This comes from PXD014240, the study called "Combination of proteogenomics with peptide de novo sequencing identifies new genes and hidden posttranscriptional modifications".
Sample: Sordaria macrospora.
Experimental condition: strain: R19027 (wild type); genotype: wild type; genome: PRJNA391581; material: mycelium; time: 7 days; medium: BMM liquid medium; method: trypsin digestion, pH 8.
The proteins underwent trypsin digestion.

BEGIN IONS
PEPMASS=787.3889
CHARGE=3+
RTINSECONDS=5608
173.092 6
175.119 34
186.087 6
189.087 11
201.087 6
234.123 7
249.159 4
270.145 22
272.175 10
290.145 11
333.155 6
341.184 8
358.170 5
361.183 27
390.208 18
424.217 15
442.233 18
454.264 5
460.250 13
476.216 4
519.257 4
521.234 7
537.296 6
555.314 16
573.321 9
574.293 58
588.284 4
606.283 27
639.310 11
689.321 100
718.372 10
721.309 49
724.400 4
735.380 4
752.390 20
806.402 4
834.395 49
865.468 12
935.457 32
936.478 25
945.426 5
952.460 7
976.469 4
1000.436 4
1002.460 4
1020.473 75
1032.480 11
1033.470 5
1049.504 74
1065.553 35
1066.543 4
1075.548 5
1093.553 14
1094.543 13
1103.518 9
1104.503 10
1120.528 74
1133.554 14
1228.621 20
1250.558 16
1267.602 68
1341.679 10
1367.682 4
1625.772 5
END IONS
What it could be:
1) TSVTALYGSNVFANFVDNVADR: 99%
Mods: none
Formula: C104H158N28O35
Intensity explained: 58%
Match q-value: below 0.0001
Taxon: Sordaria macrospora
Interpreted peaks:
mz,ion
173.092,internal-TA
175.119,y_1
186.087,internal-AN
189.087,b_2
270.145,b_3-18
290.145,y_2
333.155,internal-FAN
358.170,internal-GSNV
361.183,y_3
442.233,b_5-18
460.250,y_4
476.216,internal-NFVD
555.314,b_6-18
573.321,b_6
574.293,y_5
689.321,y_6
718.372,b_7-18
935.457,y_8
976.469,b_10-18
1032.480,y_9-17
1049.504,y_9
1065.553,a_11
1075.548,b_11-18
1093.553,b_11
1103.518,y_10-17
1120.528,y_10
1267.602,y_11